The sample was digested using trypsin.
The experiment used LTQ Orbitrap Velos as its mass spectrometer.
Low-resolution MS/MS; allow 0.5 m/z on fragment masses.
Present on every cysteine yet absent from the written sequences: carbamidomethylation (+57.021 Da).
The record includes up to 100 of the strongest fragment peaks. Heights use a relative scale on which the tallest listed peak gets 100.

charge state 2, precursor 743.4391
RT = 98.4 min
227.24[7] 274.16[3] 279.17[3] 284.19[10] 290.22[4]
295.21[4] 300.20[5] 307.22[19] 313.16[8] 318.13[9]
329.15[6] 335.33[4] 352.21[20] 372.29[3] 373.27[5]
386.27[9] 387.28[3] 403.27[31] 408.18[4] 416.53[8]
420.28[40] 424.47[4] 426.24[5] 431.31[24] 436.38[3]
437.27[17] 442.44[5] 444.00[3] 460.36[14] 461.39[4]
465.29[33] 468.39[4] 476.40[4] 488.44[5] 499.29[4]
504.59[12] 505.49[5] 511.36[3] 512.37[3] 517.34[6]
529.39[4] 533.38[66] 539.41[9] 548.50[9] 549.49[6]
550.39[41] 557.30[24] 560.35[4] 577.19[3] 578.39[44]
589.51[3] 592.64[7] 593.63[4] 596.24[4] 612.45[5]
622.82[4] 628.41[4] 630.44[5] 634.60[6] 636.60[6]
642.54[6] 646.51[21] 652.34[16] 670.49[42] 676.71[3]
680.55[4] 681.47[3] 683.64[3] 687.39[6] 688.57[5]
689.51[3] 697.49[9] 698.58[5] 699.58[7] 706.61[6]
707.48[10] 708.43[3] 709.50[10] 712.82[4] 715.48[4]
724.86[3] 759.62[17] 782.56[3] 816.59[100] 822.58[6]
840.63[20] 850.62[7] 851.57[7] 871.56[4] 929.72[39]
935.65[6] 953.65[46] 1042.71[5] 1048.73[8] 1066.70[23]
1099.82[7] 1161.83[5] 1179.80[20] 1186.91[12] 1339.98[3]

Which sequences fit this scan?
1) DLASGLIGLLLICK - very high

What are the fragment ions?
816.59 y7 | 533.38 y4 | 953.65 b10 | 670.49 b7 | 550.39 y10++ | 420.28 y3 | 929.72 y8 | 465.29 y8++ | 403.27 y3-NH3 | 557.30 b6 | 1066.70 b11 | 646.51 y5 | 1179.80 b12 | 840.63 b9 | 307.22 y2 | 759.62 y6 | 1186.91 y11 | 709.50 b8-H2O | 539.41 b6-H2O | 1048.73 b11-H2O | 1099.82 y10 | 935.65 b10-H2O | 822.58 b9-H2O | 1042.71 y9 | 300.20 b3 | 426.24 b5-H2O | 1161.83 b12-H2O | 529.39 a6 | 290.22 y2-NH3 | 387.28 b4 | 1339.98 b13

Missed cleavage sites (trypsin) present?
Count: 0.

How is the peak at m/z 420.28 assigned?
m/z: 420.28 | Ion: y3 | Description: the last 3 residues (ICK), charge 1+

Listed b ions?
b3, b4, b6, b7, b9, b10, b11, b12 and b13.

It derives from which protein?
Coagulation factor V (F5, A0AC11E8K1), residues 513 to 526 (shared; other genes: 1).